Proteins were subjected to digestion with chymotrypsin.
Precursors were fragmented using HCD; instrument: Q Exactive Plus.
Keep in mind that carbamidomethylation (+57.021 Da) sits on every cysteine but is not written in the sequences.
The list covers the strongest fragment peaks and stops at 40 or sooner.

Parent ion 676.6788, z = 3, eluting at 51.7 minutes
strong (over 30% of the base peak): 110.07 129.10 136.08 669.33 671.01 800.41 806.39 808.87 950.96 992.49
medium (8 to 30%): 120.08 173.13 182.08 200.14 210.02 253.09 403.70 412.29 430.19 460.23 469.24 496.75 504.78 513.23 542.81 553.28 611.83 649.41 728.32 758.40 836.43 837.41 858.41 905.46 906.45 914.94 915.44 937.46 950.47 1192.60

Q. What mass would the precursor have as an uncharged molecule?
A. 2027.015 Da [(m/z − 1.00728) × 3].

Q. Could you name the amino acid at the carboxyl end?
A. Tyrosine, symbol Y.

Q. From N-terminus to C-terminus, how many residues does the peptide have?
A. 18 amino acid residues.

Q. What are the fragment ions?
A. 182.08 -> y1 +Y, 513.23 -> y4 +PSF, 669.33 -> y5 +R, 806.39 -> y6 +H, 403.70 -> y6^2, 905.46 -> y7 +V, 992.49 -> y8 +S, 496.75 -> y8^2, 1192.60 -> y10 +TV, 808.87 -> y14^2, 858.41 -> y15^2 +V, 914.94 -> y16^2 +L, 950.47 -> y17^2 +A, 200.14 -> b2 +KA, 412.29 -> b4 +LV, 836.43 -> b8, 937.46 -> b9 +T, 469.24 -> b9^2, 758.40 -> b14^2, 906.45 -> y16-NH3^2, 460.23 -> b9-H2O^2, 553.28 -> b11-H2O^2, 671.01 -> p-NH3^3, 253.09 -> int. HD, 110.07 -> immonium H, 120.08 -> immonium F, 136.08 -> immonium Y, 915.44 -> y16^2 M+1, 950.96 -> y17^2 M+1

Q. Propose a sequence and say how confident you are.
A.
1. KALVHDGDTVSVHRPSFY (confidence 99%)

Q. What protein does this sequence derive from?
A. Phosphatidylinositol 4-phosphate 5-kinase type-1 gamma (PIP5K1C, O60331), residues 414 to 431.

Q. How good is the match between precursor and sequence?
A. m/z calculated: 676.6814. Resulting error: -3.9 ppm.

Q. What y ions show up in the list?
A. y1, y4, y5, y6, y7, y8, y10, y14, y15, y16 and y17.